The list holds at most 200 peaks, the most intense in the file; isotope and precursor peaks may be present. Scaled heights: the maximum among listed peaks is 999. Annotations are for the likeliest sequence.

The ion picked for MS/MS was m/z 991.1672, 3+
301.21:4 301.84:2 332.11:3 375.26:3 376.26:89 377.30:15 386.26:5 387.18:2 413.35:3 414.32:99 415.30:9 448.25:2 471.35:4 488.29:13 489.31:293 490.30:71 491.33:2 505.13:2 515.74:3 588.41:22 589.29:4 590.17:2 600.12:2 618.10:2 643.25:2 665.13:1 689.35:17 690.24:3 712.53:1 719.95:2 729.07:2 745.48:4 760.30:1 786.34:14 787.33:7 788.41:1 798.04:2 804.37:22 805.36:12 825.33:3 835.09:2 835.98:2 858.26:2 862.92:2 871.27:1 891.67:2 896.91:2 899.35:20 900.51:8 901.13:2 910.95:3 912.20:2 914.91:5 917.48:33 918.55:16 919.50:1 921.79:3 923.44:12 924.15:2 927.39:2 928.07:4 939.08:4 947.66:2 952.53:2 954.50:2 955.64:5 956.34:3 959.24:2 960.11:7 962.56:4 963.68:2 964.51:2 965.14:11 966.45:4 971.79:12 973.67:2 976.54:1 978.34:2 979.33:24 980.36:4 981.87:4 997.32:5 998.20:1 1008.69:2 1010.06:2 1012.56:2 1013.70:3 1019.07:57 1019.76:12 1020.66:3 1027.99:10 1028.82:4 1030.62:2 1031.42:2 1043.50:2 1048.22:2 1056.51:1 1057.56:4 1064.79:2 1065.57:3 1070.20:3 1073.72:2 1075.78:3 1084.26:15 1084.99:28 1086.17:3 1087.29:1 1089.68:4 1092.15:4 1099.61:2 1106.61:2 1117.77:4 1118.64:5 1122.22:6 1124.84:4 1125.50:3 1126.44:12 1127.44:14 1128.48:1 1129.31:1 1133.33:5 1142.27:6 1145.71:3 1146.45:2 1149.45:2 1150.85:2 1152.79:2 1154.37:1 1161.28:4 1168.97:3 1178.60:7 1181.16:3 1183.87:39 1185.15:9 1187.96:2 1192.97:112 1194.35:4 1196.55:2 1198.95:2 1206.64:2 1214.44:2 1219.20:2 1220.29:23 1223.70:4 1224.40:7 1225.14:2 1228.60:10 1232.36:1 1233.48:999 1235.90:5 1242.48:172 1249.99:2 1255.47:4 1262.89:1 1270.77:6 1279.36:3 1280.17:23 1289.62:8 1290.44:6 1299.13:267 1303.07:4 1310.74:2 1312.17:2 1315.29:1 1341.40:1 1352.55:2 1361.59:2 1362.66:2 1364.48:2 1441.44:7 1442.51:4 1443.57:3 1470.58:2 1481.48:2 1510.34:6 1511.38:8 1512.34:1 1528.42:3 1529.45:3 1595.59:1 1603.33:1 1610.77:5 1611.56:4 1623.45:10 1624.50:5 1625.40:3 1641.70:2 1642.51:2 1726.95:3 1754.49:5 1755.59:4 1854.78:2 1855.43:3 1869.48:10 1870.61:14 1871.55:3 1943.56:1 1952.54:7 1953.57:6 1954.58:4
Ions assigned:
376.26	y1
489.31	y2
588.41	y3
804.37	y5
917.48	y6
414.32	b2
1084.99	b18²⁺
1192.97	b20²⁺
1242.48	b21²⁺
899.35	y6-H2O
1019.07	b17-H2O²⁺
1233.48	b21-H2O²⁺
377.30	y1+i
415.30	b2+i
490.30	y2+i
589.29	y3+i
805.36	y5+i
900.51	y6-H2O+i
918.55	y6+i
Best match: [TMT6plex]-AIPPGC[Carbamidomethyl]GDEPEEEDESILDTVIK[TMT6plex] - highly likely, 90%
Theoretical neutral mass: 2970.4785 Da
Explained intensity: 67%
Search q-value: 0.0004
Protein's organism: Mus musculus

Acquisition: Sample from Mus musculus. The digesting enzyme was trypsin. Spectra were acquired by CID fragmentation. MS2 resolution: low (0.5 m/z tolerance).